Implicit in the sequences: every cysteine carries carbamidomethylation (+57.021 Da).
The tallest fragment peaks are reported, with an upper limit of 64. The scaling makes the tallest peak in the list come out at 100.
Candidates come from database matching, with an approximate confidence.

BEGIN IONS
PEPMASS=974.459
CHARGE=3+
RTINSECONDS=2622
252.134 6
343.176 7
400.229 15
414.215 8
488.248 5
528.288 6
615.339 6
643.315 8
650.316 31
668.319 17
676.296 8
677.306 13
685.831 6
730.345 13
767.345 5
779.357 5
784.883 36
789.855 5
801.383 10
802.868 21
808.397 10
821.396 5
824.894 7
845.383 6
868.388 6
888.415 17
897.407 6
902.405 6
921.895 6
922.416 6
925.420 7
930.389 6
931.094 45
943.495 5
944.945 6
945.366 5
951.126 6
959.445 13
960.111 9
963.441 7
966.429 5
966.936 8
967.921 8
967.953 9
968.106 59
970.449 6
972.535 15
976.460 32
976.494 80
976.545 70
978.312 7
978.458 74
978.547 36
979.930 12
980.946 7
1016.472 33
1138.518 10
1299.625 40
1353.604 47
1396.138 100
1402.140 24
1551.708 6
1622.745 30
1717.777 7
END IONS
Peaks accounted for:
343.176: b3
400.229: y3
414.215: b4
528.288: y4
643.315: y5
650.316: y13 2+
685.831: y14 2+
730.345: y6
784.883: y16 2+
801.383: y7
808.397: b8
888.415: y8
959.445: y9
1016.472: y10
1138.518: b12
1299.625: y13
1353.604: b15
1551.708: b17
1622.745: b18
Candidate sequences:
1. WGVAPPAEN[+0.9840]GSASGAPTAPSVGASASDQPQR [90%]
PTMs: deamidation on N9
Molecular formula: C123H189N37O46
Intensity explained: 30%
Bond coverage: 15 of 30
Stretches of unproven order: W1-V3, P5-E8, N9-A12, S13-A15, P16-T17, P19-V21, P29-R31

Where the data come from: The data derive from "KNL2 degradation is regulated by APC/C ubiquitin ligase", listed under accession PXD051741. Species sampled: Arabidopsis thaliana. Sample conditions: extract: IgG bead affinity purification, in-gel tryptic digest. Proteins were proteolysed with trypsin. The data come from maXis.